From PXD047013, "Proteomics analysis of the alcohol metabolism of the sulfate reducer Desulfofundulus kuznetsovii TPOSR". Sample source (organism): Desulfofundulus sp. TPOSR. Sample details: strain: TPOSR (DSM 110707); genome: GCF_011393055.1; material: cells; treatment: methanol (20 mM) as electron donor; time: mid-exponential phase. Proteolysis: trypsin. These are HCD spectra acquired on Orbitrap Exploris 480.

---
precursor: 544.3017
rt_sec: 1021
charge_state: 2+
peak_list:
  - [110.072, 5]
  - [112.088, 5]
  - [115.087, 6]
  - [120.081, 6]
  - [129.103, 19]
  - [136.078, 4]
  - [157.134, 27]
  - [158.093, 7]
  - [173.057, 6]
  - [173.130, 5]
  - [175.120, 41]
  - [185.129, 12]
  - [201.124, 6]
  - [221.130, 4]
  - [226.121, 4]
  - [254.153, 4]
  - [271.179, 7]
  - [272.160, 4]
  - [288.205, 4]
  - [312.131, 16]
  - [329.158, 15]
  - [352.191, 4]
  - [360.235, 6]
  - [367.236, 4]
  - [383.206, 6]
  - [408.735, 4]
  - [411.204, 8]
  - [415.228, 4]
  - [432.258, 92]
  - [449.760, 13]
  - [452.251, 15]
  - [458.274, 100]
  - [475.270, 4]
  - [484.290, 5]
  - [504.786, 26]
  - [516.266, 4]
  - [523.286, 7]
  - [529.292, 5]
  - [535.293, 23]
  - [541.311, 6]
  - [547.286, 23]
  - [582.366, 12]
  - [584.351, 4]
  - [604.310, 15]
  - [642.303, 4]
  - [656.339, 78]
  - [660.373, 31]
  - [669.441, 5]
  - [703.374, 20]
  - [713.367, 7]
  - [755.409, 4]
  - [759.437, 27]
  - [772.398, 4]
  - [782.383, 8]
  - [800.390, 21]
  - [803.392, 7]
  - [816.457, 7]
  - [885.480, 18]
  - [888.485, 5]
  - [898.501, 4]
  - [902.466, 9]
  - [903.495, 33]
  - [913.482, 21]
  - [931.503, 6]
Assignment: GDRVIDGSLR - 0.99
Molecular formula: C44H78N16O16; Calculated monoisotopic mass: 1086.5782 Da; Error: +9.8 ppm; Bonds covered: 8 of 9; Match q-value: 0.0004; Peptide ends: one end was not made by the enzyme; Residues whose order the peaks leave open: G1-D2
Peak assignments: 458.27 [y8++]; 432.26 [y4]; 656.34 [b6]; 175.12 [y1]; 660.37 [y6]; 759.44 [y7]; 547.29 [y5]; 535.29 [prec-H2O++]; 913.48 [b9]; 800.39 [b8]; 885.48 [a9]; 312.13 [b3-NH3]; 329.16 [b3]; 449.76 [y8-NH3++]; 782.38 [b8-H2O]; 411.20 [b4-NH3]; 158.09 [y1-NH3]; 271.18 [y2-NH3]; 713.37 [b7]; 201.12 [int(SL)]; 173.06 [b2]; 541.31 [b5]; 173.13 [int(SL-CO)]; 484.29 [int(DRVI)]; 112.09 [imm. R-NH3]; 415.23 [y4-NH3]; 772.40 [a8]; 288.21 [y2]